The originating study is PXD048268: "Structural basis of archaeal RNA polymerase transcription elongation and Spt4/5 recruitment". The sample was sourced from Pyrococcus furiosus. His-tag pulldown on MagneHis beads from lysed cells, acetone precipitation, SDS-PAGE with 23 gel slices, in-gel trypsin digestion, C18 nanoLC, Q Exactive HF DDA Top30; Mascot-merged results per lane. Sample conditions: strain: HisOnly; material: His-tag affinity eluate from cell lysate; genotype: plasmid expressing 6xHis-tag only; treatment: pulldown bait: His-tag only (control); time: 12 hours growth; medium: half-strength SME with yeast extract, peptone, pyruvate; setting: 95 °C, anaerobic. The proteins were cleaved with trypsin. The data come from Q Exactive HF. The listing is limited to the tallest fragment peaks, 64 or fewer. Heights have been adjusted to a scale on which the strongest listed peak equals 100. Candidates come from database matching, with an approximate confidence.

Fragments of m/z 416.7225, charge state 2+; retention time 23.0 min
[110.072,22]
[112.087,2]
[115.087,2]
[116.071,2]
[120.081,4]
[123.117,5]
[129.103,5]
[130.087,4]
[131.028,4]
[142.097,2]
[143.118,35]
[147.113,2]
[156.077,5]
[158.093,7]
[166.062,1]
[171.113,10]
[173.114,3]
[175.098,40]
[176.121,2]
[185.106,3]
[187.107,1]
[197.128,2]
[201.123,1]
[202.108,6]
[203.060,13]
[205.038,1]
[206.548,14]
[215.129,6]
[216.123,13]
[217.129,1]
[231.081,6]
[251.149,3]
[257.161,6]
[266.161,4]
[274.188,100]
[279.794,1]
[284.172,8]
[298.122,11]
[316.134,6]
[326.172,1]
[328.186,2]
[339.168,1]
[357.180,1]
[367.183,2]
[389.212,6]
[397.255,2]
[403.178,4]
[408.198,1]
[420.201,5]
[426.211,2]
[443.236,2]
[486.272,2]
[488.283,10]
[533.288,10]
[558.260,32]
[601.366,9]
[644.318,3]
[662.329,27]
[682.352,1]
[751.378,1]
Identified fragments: 420.20 [y3+ +NMR], 533.29 [y4+ +L], 662.33 [y5+ +E], 171.11 [b2+ +AV], 158.09 [y1-NH3+], 403.18 [y3-NH3+], 644.32 [y5-H2O+], 143.12 [a2+], 339.17 [ELN-H2O internal], 357.18 [ELN internal], 112.09 [immonium R-NH3]
Proposed peptides:
#1 AVELNMR (prob. 45%)
#2 AVEINMR (prob. 45%)
Measured neutral mass: 831.430 Da